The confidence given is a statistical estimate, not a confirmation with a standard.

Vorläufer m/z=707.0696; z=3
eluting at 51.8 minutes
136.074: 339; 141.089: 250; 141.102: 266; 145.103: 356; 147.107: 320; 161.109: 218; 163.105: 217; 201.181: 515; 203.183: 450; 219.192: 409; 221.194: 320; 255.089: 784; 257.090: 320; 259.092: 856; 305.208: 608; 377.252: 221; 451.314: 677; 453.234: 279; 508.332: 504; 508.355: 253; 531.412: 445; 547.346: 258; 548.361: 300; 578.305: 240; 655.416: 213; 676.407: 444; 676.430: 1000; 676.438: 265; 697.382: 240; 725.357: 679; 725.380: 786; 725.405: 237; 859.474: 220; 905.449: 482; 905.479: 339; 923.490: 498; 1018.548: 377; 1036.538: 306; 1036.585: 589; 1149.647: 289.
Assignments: y1 (451.314), y2 (508.332), y4 (676.430), b3 (578.305), b4 (725.380), b6 (923.490), b8 (1149.647), b6-18 (905.479), b7-18 (1018.548), a4 (697.382)
Shortlist:
  [+304.2054]-TDGFPTILFFPAGK[+304.2054] (prob. 99%)
Molecular formula: C88[13C]14H155N21[15N]2O25
Theoretical neutral mass: 2118.1975 Da
Explained intensity: 30%
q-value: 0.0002
Measured neutral mass: 2118.187 Da
Stretches of unproven order: T1-G3, P5-T6, P11-A12

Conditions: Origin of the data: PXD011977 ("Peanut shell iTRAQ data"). In terms of species, the sample is from Arachis hypogaea. Recorded for this sample: run type: fraction series; material: shell; extract: high-pH reversed-phase peptide fraction; itraq channels: mixed treatment conditions. Protease used: trypsin. Source instrument: TripleTOF 5600.